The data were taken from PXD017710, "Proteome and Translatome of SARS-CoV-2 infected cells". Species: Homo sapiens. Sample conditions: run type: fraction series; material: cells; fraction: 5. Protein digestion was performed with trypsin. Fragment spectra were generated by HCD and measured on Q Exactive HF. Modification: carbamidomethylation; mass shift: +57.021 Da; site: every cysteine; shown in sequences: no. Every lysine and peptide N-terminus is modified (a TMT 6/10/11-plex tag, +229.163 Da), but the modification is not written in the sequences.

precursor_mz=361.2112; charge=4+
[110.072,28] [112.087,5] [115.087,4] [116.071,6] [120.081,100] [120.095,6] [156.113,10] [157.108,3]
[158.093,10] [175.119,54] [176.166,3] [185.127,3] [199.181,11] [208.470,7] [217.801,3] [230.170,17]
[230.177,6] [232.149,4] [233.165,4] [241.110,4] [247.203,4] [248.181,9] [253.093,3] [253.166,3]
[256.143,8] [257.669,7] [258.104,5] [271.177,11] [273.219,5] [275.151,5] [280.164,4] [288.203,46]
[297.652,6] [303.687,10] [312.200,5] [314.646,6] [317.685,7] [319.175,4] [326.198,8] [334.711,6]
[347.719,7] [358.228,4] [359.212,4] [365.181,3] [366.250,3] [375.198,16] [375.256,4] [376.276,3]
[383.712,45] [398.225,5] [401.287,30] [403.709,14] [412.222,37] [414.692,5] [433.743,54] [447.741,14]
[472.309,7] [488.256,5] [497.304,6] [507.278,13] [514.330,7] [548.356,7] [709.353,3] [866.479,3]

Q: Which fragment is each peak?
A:
175.119	y1 +R
288.203	y2 +I
401.287	y3 +L
548.356	y4 +F
358.228	b1 +Q
514.330	b2 +R
257.669	b2++
326.198	b3++ +H
217.801	b3+++
383.712	b4++ +D
256.143	b4+++
412.222	b5++ +G
275.151	b5+++
447.741	b6++ +A
157.108	y1-H2O
158.093	y1-NH3
271.177	y2-NH3
497.304	b2-NH3
317.685	b3-NH3++
375.198	b4-NH3++
403.709	b5-NH3++
253.093	int HD
110.072	H immonium
112.087	R-NH3 immonium
120.081	F immonium
230.170	tag ion

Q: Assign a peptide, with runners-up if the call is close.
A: QRHDGAFLIR
Assignment confidence: high, 99%